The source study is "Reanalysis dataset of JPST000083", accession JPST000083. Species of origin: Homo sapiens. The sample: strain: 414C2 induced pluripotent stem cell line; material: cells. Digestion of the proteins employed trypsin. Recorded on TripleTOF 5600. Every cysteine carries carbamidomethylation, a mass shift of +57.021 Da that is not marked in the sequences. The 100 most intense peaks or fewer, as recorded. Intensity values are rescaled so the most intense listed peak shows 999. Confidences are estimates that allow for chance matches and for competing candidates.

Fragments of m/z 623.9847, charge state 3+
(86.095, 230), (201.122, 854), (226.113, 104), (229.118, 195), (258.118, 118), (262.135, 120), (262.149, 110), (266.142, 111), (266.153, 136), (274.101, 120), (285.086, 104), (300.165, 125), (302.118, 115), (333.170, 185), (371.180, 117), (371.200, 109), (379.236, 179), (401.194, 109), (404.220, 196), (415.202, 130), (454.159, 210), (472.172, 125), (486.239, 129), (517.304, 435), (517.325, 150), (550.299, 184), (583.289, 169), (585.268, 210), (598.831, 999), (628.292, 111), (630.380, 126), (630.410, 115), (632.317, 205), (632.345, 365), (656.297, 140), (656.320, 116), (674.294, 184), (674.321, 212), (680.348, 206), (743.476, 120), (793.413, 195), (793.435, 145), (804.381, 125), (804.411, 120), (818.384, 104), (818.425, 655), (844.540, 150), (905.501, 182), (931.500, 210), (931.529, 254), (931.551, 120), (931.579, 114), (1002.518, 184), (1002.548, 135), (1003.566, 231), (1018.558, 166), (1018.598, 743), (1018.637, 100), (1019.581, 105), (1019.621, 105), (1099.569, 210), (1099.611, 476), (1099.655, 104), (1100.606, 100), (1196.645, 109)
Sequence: ESDTGLAPPALWDLAADK (probable, 90%)
Molecular formula: C83H128N20O29
Error: +8.9 ppm
Explained intensity: 41%
Observed mass: 1868.932 Da
Order taken from the database: E1-A7, L11-W12, D17-K18
Explained peaks: [(262.135, "y2"), (404.220, "y4"), (517.304, "y5"), (632.317, "y6"), (931.500, "y8"), (1002.518, "y9"), (1099.569, "y10"), (550.299, "y10++"), (1196.645, "y11"), (598.831, "y11++"), (674.294, "b7"), (401.194, "y7-NH3++"), (818.425, "y16-H2O++"), (472.172, "b5-H2O"), (585.268, "b6-H2O"), (656.297, "b7-H2O"), (266.153, "int APP"), (371.200, "int DLAA"), (379.236, "int LAPP"), (415.202, "int LWD"), (486.239, "int ALWD"), (680.348, "int PPALWD"), (86.095, "imm L/I")]